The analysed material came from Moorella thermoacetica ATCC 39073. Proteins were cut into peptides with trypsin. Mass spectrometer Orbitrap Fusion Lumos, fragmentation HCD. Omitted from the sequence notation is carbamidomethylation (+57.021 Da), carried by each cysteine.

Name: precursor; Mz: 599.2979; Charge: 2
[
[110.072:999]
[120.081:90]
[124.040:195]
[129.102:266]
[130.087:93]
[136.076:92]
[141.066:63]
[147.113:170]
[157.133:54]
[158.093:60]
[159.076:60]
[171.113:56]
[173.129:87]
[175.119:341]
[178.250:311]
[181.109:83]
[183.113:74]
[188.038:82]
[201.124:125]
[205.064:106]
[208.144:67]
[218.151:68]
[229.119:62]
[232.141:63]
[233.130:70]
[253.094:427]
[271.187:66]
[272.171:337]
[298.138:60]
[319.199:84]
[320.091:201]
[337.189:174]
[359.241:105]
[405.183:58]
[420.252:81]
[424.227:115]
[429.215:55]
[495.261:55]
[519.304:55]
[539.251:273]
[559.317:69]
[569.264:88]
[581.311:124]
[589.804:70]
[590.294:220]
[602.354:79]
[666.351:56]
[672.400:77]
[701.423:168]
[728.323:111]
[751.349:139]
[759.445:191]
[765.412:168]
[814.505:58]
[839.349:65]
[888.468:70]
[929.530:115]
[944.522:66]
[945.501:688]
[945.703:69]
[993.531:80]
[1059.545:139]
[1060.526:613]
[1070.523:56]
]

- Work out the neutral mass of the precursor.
  1196.581 Da, i.e. (m/z − 1.00728) × 2.

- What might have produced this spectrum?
  GM(+15.99)DIVM(+15.99)VTTAK, 99%

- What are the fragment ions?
  147.11 = y1 | 218.15 = y2 | 319.20 = y3 | 420.25 = y4 | 666.35 = y6 | 765.41 = y7 | 993.53 = y9 | 205.06 = b2 | 320.09 = b3 | 129.10 = y1-18 | 130.09 = y1-17 | 201.12 = y2-17 | 602.35 = y6-64 | 701.42 = y7-64 | 814.51 = y8-64 | 929.53 = y9-64 | 141.07 = b2-64 | 590.29 = prec-18^2+
Probable second peptide in the scan: HDGQSLAEIAR (2+), giving 175.12 = y1 | 253.09 = b2 | 359.24 = y3 | 559.32 = y5 | 944.52 = y9 | 1059.55 = y10